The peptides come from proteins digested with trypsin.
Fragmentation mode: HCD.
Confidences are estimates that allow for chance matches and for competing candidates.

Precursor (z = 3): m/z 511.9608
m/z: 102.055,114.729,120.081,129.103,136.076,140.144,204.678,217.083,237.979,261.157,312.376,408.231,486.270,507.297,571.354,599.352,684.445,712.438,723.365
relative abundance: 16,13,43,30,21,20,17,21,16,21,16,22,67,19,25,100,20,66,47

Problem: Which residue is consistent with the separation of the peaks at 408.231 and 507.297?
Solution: Gap of 99.066 observed, consistent with residue mass 99.068 for valine (V).

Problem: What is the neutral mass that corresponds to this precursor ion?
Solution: 1532.861 Da, from (m/z − 1.00728) × 3.

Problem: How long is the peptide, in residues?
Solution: Residue count: 13.

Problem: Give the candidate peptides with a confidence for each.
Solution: RSIELIVSEVFNK, probability 0.99

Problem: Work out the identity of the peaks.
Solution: immonium E 102.055; immonium F 120.081; y1-H2O 129.103; internal-SE 217.083; y2 261.157; y3 408.231; b4 486.270; y4 507.297; b5 599.352; a6 684.445; b6 712.438; y6 723.365

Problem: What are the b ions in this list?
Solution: b4, b5 and b6.

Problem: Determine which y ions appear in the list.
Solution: y2, y3, y4 and y6.

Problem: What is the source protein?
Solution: Phenylalanine--tRNA ligase, mitochondrial (MSF1, P08425), residues 245 to 257.